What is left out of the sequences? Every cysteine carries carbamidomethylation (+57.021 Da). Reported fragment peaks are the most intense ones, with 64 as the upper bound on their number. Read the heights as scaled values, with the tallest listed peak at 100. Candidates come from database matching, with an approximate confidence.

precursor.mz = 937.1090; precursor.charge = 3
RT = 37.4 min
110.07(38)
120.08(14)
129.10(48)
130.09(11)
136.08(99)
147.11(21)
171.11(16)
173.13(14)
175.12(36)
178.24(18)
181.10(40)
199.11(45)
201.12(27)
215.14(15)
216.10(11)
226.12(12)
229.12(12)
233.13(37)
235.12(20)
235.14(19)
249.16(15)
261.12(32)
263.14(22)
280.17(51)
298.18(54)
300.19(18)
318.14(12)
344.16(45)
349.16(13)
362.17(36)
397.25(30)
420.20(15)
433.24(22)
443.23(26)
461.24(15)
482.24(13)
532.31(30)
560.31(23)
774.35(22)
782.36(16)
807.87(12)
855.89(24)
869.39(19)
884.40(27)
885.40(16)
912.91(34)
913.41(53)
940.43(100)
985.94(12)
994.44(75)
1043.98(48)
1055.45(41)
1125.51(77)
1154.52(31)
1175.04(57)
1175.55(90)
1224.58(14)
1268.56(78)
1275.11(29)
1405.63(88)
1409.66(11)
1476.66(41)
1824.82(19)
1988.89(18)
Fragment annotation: y1 175.12, y4 482.24, y6 782.36, y7 869.39, y8 940.43, y9 1055.45, y10 1154.52, y11 1268.56, y12 1405.63, y13 1476.66, y15^2 855.89, y16^2 884.40, y17 1824.82, y17^2 912.91, y18^2 994.44, y19^2 1043.98, y20^2 1125.51, y21^2 1175.04, y22^2 1224.58, y23^2 1275.11, b2 261.12, b3 362.17, b4 461.24, b5 560.31, y18-NH3^2 985.94, b3-H2O 344.16, b4-H2O 443.23, a2 233.13, a4 433.24, a5 532.31, internal-PT-CO 171.11, internal-TV-CO 173.13, internal-PT-H2O 181.10, internal-PT 199.11, internal-TV 201.12, internal-PH 235.12, internal-VY-CO 235.14, internal-VY 263.14, internal-PTV-H2O 280.17, internal-PTV 298.18, internal-TVV 300.19, internal-GGPH 349.16, internal-PTVV 397.25, imm H 110.07, imm Y 136.08, y17^2 13C 913.41, y21^2 13C 1175.55
Sequence: YPTVVYVYGGPHAHNVDASWNYGSR (confidence 0.99)
Modifications: none; Molecular formula: C129H177N35O37; Intensity explained: 86%; Bond coverage: 19 of 24; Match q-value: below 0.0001; Observed mass: 2808.305 Da; Residues whose order the peaks leave open: Y1-P2, P11-H12, W20-N21, Y22-S24

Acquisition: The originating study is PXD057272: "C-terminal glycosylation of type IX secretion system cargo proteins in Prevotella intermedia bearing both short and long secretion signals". Species sampled: Prevotella intermedia ATCC 25611 = DSM 20706. Sample details: strain: ATCC 25611; medium: brain-heart infusion and tryptic soy broth with hemin, vitamin K and cysteine; time: 24 h growth. The protease here was trypsin. Spectra were acquired on Orbitrap Fusion Lumos.